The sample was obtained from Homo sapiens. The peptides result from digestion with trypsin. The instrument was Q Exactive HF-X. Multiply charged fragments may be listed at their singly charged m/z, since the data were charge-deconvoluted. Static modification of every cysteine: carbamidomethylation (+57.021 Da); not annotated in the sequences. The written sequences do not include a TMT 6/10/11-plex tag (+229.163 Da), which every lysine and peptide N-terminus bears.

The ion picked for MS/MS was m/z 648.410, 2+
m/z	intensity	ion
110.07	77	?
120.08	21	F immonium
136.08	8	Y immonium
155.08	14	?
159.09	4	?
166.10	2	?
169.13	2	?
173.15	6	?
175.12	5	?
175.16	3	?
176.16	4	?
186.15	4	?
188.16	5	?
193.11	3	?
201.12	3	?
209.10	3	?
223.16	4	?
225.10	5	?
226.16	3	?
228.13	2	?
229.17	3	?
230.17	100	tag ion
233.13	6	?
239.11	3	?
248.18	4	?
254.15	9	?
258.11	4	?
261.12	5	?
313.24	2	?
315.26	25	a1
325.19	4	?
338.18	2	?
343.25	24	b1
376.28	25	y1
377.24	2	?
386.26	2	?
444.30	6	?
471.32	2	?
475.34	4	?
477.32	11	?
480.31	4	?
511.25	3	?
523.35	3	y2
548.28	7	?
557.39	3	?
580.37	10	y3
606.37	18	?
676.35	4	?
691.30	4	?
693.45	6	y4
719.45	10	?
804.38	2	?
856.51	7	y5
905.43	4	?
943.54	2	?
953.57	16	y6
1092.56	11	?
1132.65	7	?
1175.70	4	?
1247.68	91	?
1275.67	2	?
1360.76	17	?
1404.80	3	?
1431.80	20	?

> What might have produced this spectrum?
IPYLGFK [secure]

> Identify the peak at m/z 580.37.
That peak, m/z 580.37, is y3: the last 3 residues (GFK), charge 1+.

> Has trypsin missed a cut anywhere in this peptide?
None.

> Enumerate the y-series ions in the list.
y1, y2, y3, y4, y5 and y6.

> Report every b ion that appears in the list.
b1.